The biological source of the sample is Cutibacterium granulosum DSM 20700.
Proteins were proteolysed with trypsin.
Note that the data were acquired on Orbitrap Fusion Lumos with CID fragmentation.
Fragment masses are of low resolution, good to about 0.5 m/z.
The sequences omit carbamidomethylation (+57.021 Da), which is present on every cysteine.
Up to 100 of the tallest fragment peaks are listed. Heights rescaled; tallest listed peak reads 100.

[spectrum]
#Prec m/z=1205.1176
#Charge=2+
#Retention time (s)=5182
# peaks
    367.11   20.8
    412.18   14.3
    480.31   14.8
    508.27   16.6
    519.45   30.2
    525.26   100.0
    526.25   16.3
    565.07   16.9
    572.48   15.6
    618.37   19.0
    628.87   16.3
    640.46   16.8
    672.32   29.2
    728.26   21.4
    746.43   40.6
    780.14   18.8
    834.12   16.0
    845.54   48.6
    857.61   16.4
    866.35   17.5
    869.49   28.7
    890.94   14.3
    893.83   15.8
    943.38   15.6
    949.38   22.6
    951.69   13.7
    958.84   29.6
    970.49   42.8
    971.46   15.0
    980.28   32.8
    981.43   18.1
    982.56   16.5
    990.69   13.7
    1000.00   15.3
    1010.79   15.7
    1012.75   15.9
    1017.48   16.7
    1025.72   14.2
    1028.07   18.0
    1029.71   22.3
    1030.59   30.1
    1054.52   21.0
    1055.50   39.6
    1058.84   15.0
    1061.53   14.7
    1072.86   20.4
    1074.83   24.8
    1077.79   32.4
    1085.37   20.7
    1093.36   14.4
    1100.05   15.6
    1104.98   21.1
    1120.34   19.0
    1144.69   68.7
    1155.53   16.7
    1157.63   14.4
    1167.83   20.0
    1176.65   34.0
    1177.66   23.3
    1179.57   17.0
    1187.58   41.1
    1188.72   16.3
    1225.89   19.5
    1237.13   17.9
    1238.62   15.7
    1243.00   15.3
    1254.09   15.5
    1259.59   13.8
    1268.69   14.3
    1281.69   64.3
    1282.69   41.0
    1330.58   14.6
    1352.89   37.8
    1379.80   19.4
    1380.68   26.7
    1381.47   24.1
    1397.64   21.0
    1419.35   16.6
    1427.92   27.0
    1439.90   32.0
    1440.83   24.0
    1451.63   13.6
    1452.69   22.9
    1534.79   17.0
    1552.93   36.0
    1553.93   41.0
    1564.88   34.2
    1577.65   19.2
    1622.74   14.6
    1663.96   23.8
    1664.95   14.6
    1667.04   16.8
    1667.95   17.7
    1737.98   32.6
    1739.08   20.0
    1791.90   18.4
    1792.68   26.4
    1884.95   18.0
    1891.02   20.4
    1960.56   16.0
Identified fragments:
* 519.45 = y5
* 618.37 = y6 +V
* 746.43 = y7 +Q
* 845.54 = y8 +V
* 1029.71 = y10 +AL
* 1144.69 = y11 +D
* 1281.69 = y12 +H
* 1352.89 = y13 +A
* 1439.90 = y14 +S
* 1552.93 = y15 +L
* 1667.04 = y16 +N
* 834.12 = y16²⁺
* 1737.98 = y17 +A
* 869.49 = y17²⁺
* 1884.95 = y18 +F
* 412.18 = b4
* 525.26 = b5 +L
* 672.32 = b6 +F
* 970.49 = b9 +ANL
* 1380.68 = b13
* 1451.63 = b14 +A
* 1564.88 = b15 +L
* 1663.96 = b16 +V
* 1791.90 = b17 +Q
* 1891.02 = b18 +V
* 508.27 = b5-NH3
* 526.25 = b5 iso1
* 971.46 = b9 iso1
* 1282.69 = y12 iso1
* 1440.83 = y14 iso1
* 1553.93 = y15 iso1
* 1664.95 = b16 iso1
* 1667.95 = y16 iso1
* 1739.08 = y17 iso1
Peptide matches:
  [-17.0265]-QADNLFANLSAHDALVQVSGSLR | 99%
Monoisotopic mass: 2408.2084 Da | Backbone bonds with an ion: 15 of 22 | From protein: Fumarate hydratase class II (fumC, U1FE75) | Protein positions: 262-284 | Species: Cutibacterium granulosum